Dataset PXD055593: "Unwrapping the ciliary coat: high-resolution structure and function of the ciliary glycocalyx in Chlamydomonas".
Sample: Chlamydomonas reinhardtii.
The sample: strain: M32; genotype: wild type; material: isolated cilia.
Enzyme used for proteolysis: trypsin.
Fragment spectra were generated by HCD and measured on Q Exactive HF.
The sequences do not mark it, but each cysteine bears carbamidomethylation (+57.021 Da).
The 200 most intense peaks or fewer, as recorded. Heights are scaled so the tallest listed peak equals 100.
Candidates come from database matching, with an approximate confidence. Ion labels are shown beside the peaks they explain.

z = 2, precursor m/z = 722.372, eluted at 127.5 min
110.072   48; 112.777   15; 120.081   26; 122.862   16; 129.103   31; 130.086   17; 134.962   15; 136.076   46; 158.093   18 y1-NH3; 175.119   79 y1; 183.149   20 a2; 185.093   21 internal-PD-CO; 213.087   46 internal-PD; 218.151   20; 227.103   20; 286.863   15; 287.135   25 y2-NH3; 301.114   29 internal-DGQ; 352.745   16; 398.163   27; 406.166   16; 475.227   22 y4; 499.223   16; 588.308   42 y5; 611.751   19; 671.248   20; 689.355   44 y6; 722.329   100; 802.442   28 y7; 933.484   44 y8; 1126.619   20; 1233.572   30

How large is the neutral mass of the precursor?
1442.729 Da, from (m/z − 1.00728) × 2.

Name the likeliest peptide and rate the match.
LPDGQMITIGNER
Assignment confidence: secure, 99%

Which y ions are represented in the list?
y1, y4, y5, y6, y7 and y8.

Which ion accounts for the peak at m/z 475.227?
Ion y4 is the peak at m/z 475.227: the last 4 residues (GNER), charge 1+.

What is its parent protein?
Actin (P53498), residues 244 to 256.

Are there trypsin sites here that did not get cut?
No missed cleavages.